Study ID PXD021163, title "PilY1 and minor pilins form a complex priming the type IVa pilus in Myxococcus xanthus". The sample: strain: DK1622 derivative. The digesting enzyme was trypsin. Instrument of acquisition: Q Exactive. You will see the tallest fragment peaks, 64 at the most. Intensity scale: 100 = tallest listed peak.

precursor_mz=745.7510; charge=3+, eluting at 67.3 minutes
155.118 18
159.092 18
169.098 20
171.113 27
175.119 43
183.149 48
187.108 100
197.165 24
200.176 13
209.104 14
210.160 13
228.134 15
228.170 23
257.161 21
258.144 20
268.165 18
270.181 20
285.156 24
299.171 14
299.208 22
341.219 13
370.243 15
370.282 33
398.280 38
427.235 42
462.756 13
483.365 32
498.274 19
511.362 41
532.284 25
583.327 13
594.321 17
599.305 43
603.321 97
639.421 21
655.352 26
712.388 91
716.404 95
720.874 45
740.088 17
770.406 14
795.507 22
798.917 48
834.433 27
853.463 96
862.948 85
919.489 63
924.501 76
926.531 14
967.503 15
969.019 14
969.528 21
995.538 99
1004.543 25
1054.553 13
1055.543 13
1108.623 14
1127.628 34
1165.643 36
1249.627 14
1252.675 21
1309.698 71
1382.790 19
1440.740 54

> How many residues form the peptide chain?
Residue count: 24.

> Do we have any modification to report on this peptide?
Modifications to report: none.

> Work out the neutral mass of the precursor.
By the relation M = (m/z − 1.00728) × 3, M is 2234.231 Da.

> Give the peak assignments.
y1: 175.119
y5: 532.284
y6: 603.321
y7: 716.404
y8: 853.463
y8++: 427.235
y9: 924.501
y9++: 462.756
y10: 995.538
y10++: 498.274
y11: 1108.623
y12: 1165.643
y12++: 583.327
y13: 1252.675
y14: 1309.698
y14++: 655.352
y15: 1440.740
y15++: 720.874
y16++: 770.406
y17++: 798.917
y18++: 834.433
y19++: 862.948
y20++: 919.489
y21++: 969.019
y22++: 1004.543
b2: 228.170
b3: 299.208
b4: 398.280
b5: 511.362
b7: 639.421
b9: 795.507
b13: 1127.628
b16: 1382.790
y2-NH3: 257.161
b2-H2O: 210.160
a2: 200.176
a4: 370.282
a5: 483.365
internal VA: 171.113
internal AH: 209.104
internal AGV: 228.134
internal SGI: 258.144
internal VAV: 270.181
internal GAGV: 285.156
internal LAN: 299.171
internal AVLG: 341.219
y21++ 13C: 969.528

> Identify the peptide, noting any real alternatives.
KVAVLGAGVMGSGIAAHLANSGVR
Posterior probability: 99%

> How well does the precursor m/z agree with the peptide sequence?
Computed m/z 745.7512, giving -0.3 ppm error.